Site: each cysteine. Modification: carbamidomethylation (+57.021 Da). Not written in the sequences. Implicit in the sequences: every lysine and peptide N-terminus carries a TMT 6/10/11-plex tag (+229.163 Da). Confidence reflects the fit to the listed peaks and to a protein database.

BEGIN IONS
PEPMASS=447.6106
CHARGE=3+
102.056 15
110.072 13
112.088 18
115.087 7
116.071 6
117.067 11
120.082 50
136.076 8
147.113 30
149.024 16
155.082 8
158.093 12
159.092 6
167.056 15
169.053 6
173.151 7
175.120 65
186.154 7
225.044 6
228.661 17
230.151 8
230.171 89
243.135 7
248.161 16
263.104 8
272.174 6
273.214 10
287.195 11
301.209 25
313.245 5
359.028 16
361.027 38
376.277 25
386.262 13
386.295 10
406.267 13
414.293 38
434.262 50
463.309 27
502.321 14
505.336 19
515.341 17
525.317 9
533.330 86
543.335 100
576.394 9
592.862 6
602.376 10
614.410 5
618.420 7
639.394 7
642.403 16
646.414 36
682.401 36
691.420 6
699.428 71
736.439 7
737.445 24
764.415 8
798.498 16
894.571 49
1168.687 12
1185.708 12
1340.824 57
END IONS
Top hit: ALEVPGTIRR
Confidence: 99%
PTMs: only the fixed ones; Elemental formula: C56[13C]4H106N17[15N]O16; Theoretical neutral mass: 1339.8139 Da; Precursor error: -2.9 ppm; Intensity explained: 45%; Bond coverage: 6 of 9; Observed mass: 1339.810 Da; Stretches of unproven order: G6-R9
Peak assignments: 102.056: Imm-E; 112.088: Imm-R-NH3; 158.093: y1-NH3; 175.120: y1; 230.171: whole tag; 273.214: a1; 301.209: b1; 386.295: a2; 414.293: b2; 515.341: a3; 525.317: int. PGTIR; 543.335: b3; 602.376: y5; 614.410: a4; 642.403: b4; 682.401: y6-NH3; 699.428: y6; 798.498: y7; 1340.824: precursor

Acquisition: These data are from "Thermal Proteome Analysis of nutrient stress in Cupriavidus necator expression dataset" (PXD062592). Sampled organism(s): Cupriavidus necator H16. Sample conditions: strain: H16; material: cells. Digestion enzyme: trypsin. Mass spectrometer: Q Exactive. The peak lists were processed by MaxQuant, which moves fragments of known charge to their 1+ m/z.